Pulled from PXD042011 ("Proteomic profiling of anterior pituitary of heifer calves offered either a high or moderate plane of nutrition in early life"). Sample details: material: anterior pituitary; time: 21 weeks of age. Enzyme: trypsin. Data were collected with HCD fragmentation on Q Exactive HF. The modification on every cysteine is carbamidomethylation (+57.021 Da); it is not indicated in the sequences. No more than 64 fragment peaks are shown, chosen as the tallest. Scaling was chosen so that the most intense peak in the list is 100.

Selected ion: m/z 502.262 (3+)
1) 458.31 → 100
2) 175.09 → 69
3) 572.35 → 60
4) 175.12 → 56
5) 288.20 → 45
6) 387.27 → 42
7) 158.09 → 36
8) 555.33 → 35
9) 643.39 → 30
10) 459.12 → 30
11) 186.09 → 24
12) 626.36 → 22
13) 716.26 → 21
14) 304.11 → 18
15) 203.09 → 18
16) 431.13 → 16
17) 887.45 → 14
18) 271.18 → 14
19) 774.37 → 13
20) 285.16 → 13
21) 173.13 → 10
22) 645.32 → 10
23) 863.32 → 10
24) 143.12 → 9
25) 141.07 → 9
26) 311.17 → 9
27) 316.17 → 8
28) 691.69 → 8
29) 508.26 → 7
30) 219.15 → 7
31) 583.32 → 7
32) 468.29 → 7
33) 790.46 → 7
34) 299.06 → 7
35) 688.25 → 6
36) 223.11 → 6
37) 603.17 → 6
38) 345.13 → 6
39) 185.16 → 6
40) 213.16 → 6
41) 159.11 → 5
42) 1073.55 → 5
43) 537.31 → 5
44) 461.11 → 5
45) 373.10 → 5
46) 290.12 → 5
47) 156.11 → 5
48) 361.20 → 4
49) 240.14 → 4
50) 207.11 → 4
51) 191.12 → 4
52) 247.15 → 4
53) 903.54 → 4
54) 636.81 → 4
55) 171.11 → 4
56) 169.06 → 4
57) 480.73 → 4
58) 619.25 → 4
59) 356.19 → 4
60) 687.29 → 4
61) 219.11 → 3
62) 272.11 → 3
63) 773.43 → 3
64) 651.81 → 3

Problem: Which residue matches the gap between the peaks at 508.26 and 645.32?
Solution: The gap is 137.06, which matches histidine (H), residue mass 137.06.

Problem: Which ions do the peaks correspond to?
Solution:
- y1, 175.12
- a2, 158.09
- b2, 186.09
- y6, 887.45
- y5, 774.37
- b3, 285.16
- y4, 645.32
- y3, 508.26
- y8, 1073.55
- y2, 361.20
- b2-NH3, 169.06

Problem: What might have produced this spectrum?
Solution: NAVFSVIEHFWR 0.99

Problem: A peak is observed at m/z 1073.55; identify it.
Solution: The identity of the m/z 1073.55 peak is y8: the last 8 residues (SVIEHFWR), charge 1+.

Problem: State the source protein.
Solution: Synaptosomal-associated protein 47 (SNAP47, A6QP11), residues 88 to 99.

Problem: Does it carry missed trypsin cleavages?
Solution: No site was missed.